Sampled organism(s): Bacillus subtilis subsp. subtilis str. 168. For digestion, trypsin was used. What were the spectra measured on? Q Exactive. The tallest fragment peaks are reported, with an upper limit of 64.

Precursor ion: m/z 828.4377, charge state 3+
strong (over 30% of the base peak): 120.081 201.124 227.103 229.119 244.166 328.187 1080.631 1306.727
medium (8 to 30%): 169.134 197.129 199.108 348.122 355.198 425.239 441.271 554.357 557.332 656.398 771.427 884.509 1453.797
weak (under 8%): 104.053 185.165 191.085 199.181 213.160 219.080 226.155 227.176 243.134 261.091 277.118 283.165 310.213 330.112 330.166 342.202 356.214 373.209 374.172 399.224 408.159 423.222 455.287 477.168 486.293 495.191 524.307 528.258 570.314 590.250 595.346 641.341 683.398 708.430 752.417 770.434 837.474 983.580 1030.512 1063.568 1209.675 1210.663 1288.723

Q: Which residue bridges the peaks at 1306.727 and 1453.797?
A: Observed 147.070, residue mass 147.068, matched to phenylalanine (F).

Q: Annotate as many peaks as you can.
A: y2 +PK = 244.166, y3 +E = 373.209, y4 +I = 486.293, y5 +A = 557.332, y6 +V = 656.398, y7 +D = 771.427, y8 +I = 884.509, y9 +V = 983.580, y10 +P = 1080.631, y11 +E = 1209.675, y12 +P = 1306.727, y13 +F = 1453.797, b2 +DL = 229.119, b3 +V = 328.187, b4 +I = 441.271, b5 +L = 554.357, b6 +E = 683.398, b7 +S = 770.434, b9 +ME = 1030.512, y2-18 = 226.155, y3-18 = 355.198, y12-18 = 1288.723, b7-18 = 752.417, a2 = 201.124, int. PV-28 = 169.134, int. LV-28 = 185.165, int. SM-28 = 191.085, int. PV = 197.129, int. PE-28 = 199.108, int. IL-28 = 199.181, int. LV = 213.160, int. SM = 219.080, int. PE = 227.103, int. IL = 227.176, int. LE = 243.134, int. ME = 261.091, int. EF = 277.118, int. PVI = 310.213, int. ESM-18 = 330.112, int. LES = 330.166, int. ESM = 348.122, int. EFP = 374.172, int. IDVA = 399.224, int. MEF = 408.159, int. PEPV = 423.222, int. PVID = 425.239, int. VILE = 455.287, int. ESME = 477.168, int. SMEF = 495.191, int. PVIDV = 524.307, int. PVIDVA = 595.346, imm. M = 104.053, imm. F = 120.081

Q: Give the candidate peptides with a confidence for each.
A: DLVILESMEFPEPVIDVAIEPK [0.99]

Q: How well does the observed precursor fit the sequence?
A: From the calculated m/z, 828.4378, an error of -0.2 ppm follows.

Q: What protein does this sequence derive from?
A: Elongation factor G (fusA, P80868), residues 393 to 414.